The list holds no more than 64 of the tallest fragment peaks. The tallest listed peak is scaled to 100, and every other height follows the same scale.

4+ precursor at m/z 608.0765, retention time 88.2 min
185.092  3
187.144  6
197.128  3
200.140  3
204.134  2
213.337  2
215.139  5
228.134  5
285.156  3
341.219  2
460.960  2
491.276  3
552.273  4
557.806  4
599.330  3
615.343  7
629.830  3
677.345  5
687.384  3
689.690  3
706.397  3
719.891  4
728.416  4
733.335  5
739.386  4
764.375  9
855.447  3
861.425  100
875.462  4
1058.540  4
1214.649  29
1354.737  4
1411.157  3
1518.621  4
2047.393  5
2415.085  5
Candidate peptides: {"LTETDQRITIGLNLPSGEMGRK": 0.90}
PTMs: none; Monoisotopic mass: 2428.2744 Da; Matched intensity: 62%; Observed mass: 2428.277 Da; Residues whose order the peaks leave open: L1-T2, E3-T9, G11-L14, G17-E18, M19-K22
Assignments: 185.092 = internal PS, 187.144 = a2, 197.128 = b2-H2O, 200.140 = internal LN-CO, 215.139 = b2, 228.134 = internal LN, 285.156 = internal GLN, 341.219 = internal LNL, 491.276 = y4, 629.830 = y12^2+, 677.345 = y6, 719.891 = b13-NH3^2+, 764.375 = y7, 861.425 = y8, 1058.540 = b9, 1354.737 = y13-NH3

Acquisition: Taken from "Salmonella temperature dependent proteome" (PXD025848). Source species: Salmonella enterica subsp. enterica serovar Typhimurium str. 14028S. Recorded for this sample: strain: 14028s (NCTC 12023); genotype: wild type; material: whole cell lysate; treatment: growth temperature 20 °C; medium: LB medium. The digest was prepared with trypsin. MS/MS acquired on Q Exactive.